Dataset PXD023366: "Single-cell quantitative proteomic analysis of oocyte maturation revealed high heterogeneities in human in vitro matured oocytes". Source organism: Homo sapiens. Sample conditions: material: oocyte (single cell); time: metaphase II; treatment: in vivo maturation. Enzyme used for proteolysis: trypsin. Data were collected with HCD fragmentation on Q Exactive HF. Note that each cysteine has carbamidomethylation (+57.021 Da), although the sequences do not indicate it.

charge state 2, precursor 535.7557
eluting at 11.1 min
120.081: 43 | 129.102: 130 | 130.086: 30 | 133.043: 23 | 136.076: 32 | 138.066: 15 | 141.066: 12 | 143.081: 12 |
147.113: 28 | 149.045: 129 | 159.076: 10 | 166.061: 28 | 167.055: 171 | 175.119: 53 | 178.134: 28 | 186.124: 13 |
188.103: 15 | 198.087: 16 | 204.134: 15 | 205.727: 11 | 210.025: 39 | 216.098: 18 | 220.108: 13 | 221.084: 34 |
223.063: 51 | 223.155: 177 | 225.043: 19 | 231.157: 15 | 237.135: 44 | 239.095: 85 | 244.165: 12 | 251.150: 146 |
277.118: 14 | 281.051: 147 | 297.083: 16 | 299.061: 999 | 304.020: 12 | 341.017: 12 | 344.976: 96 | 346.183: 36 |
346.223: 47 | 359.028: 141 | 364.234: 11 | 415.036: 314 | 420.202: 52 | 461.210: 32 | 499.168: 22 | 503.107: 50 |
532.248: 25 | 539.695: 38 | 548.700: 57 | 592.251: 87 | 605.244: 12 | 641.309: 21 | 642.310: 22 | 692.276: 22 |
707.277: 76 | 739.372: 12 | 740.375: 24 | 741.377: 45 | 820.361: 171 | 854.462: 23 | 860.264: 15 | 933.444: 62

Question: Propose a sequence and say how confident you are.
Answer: HLLN[+0.9840]GDNMR
Chance of being right: 99%

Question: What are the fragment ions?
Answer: y1 175.12, y3 420.20, y5 592.25, y6 707.28, y7 820.36, y8 933.44, b2 251.15, b3 364.23, b3-H2O 346.22, a2 223.16

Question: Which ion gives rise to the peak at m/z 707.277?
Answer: m/z: 707.277 | Ion: y6 | Description: the last 6 residues (NGDNMR), charge 1+

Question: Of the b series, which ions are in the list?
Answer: b2 and b3.